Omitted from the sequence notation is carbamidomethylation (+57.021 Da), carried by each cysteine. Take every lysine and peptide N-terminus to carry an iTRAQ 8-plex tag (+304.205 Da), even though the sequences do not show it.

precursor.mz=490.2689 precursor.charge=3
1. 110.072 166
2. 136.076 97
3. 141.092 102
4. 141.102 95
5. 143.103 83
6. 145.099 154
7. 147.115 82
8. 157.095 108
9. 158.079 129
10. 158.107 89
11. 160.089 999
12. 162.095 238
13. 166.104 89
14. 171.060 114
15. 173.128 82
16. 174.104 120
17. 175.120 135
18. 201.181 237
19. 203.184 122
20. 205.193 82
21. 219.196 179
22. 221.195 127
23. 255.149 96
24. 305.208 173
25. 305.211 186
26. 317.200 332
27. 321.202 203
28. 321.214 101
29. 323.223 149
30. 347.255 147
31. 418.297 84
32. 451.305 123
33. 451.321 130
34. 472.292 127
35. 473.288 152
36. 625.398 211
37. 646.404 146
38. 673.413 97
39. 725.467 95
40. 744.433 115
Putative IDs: {"LEVHYHNPR": "90%"}
Error: -2.8 ppm
Cleavages seen: 3 of 8
Taxon: Mus musculus
Neutral mass: 1467.785 Da
Stretches of unproven order: E2-V3, H4-P8
Peak labels:
  110.072 immonium H
  136.076 immonium Y
  175.120 y1
  255.149 y2-NH3
  305.211 intact tag
  418.297 b1
  646.404 b3

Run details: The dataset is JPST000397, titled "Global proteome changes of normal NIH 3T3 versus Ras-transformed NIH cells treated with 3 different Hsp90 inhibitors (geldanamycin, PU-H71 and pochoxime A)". This one is from Mus musculus. Sample conditions: material: cultured fibroblast cells; time: 24 h treatment; medium: DMEM with 10% fetal bovine serum; mixed in run: normal NIH-3T3 and Ras-transformed NIH-3T3 cells treated with vehicle (DMSO), geldanamycin, PU-H71 or pochoxime A. The digestion used trypsin. Data were collected on TripleTOF 5600.